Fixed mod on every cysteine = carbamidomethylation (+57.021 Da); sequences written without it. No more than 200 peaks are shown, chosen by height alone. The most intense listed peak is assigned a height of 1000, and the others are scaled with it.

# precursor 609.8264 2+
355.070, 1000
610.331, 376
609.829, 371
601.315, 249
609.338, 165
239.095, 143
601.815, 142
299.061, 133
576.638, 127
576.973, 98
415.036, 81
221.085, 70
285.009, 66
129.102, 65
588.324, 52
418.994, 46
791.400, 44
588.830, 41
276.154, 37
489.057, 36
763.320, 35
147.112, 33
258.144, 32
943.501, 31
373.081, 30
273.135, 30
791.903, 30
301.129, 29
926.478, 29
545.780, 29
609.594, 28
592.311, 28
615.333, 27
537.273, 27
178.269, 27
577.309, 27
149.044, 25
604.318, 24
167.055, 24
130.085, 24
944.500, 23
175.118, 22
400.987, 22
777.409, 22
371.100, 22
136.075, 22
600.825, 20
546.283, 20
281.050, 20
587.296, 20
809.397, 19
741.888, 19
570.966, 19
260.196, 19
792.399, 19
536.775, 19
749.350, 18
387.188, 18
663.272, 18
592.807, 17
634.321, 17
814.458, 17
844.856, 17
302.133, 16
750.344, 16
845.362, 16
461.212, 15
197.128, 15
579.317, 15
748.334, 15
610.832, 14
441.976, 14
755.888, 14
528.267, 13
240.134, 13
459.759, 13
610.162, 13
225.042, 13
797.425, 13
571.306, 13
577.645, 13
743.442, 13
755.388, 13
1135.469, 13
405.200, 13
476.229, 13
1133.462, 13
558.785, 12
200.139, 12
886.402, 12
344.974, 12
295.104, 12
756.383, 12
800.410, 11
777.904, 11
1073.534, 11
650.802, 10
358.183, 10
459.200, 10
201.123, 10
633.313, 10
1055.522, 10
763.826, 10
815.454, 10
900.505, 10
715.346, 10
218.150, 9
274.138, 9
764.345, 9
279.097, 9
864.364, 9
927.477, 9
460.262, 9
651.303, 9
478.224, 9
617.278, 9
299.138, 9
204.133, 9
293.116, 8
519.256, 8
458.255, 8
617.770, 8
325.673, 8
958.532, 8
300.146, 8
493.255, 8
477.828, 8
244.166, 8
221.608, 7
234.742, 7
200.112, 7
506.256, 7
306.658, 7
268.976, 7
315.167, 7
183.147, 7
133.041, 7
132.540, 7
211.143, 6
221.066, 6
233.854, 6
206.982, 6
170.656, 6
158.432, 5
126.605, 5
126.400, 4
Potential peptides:
- (carb)-RFEKPLEEK (0.55)
- something unlisted (0.45)
Neutral mass: 1217.638 Da
Explained peaks: 147.112 [y1 +K], 276.154 [y2 +E], 405.200 [y3 +E], 615.333 [y5 +PL], 743.442 [y6 +K], 200.112 [b1 +(carb)-R], 476.229 [b3 +FE], 604.318 [b4 +K], 814.458 [b6 +PL], 943.501 [b7 +E], 536.775 [b8(2+) +E], 129.102 [y1-18], 130.085 [y1-17], 258.144 [y2-18], 387.188 [y3-18], 459.200 [b3-17], 587.296 [b4-17], 797.425 [b6-17], 926.478 [b7-17], 1055.522 [b8-17], 528.267 [b8-17(2+)], 600.825 [p-18(2+)], 601.315 [p-17(2+)], 609.829 [p(2+)], 601.815 [p-17(2+) M+1], 610.331 [p(2+) M+1], 610.832 [p(2+) M+2], 927.477 [b7-17 M+1], 944.500 [b7 M+1]

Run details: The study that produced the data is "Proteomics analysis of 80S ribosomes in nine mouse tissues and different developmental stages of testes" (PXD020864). This one is from Mus musculus. The study profiles the protein composition of 80S monosomes purified from nine adult mouse tissues to look for tissue-specific ribosome heterogeneity. It also profiles testes at 1, 2, 3 and 4 weeks after birth to follow ribosome composition during testis development. Recorded for this sample: material: testis; time: 4 weeks postnatal; extract: 80S ribosome (monosome) proteins. enzyme=trypsin. Run on Orbitrap Fusion Lumos, fragmented with HCD.